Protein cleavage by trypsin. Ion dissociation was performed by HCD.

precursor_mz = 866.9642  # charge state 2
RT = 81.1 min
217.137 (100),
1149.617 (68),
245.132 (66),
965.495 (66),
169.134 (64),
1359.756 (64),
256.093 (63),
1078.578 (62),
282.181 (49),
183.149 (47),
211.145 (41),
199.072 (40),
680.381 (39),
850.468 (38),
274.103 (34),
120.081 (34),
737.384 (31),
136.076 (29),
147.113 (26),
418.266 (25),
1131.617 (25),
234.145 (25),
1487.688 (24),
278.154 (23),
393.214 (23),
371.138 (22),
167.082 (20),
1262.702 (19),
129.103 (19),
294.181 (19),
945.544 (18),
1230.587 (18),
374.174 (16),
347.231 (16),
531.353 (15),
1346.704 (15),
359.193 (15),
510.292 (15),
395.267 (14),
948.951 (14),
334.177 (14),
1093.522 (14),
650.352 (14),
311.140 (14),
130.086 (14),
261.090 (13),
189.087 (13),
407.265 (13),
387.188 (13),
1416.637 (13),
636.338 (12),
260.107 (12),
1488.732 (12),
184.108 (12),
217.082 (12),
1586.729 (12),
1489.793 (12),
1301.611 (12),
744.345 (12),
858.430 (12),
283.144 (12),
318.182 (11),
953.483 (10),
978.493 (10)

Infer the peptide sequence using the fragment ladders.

In neutral form, the 2+ precursor at m/z 866.9642 has a mass of 1731.914 Da.

y series (read from the C-terminus; start 19.018, water plus a proton):
y1 147.113: +128.095 = K
y3 407.265: +260.152 = a gap that may be F + L/I (this step gives no order)
y5 650.352: +243.087 = a gap that may be D + Q, or E + N, or G + W (this step gives no order)
y6 737.384: +87.032 = S
y7 850.468: +113.084 = L/I
y8 965.495: +115.027 = D
y9 1078.578: +113.083 = L/I
y10 1149.617: +71.039 = A
y11 1262.702: +113.085 = L/I
y12 1359.756: +97.054 = P
Step from the last y ion to MH+: 373.17 = a stretch of undetermined residues

Series: b; read from: N-terminus; start: a proton (1.007):
b2 245.132: +244.125 = a gap that may be F + P, or L/I + M (this step gives no order)
b3 374.174: +129.042 = E

What the steps support is (244.125 Da)EPLALDLS(243.087 Da)(260.152 Da)K; they leave the rest open. Mass does not tell L from I, so L stands for either.

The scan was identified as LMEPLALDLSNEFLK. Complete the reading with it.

LM accounts for the 244.125 gap (calc. 244.125).
NE accounts for the 243.087 gap (calc. 243.086).
FL accounts for the 260.152 gap (calc. 260.152).
The peptide's calculated mass is 1731.912 Da.

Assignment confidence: almost certain
Labelled peaks: 120.081 -> imm F; 129.103 -> y1-H2O; 130.086 -> y1-NH3; 147.113 -> y1; 183.149 -> int PL-CO; 211.145 -> int PL; 217.137 -> a2; 245.132 -> b2; 261.090 -> int ME; 282.181 -> int PLA; 374.174 -> b3; 395.267 -> int PLAL; 407.265 -> y3; 510.292 -> int PLALD; 650.352 -> y5; 680.381 -> y12^2; 737.384 -> y6; 850.468 -> y7; 965.495 -> y8; 1078.578 -> y9; 1149.617 -> y10; 1262.702 -> y11; 1359.756 -> y12
Probable co-eluting peptide: DTGLFGIYFVADAHDLNDTSGIMK/3 at m/z 867.42, with 217.082 -> b2; 274.103 -> b3; 278.154 -> y2; 387.188 -> b4; 636.338 -> y6; 978.493 -> y9; 1093.522 -> y10; 1230.587 -> y11; 1301.611 -> y12; 1416.637 -> y13; 1487.688 -> y14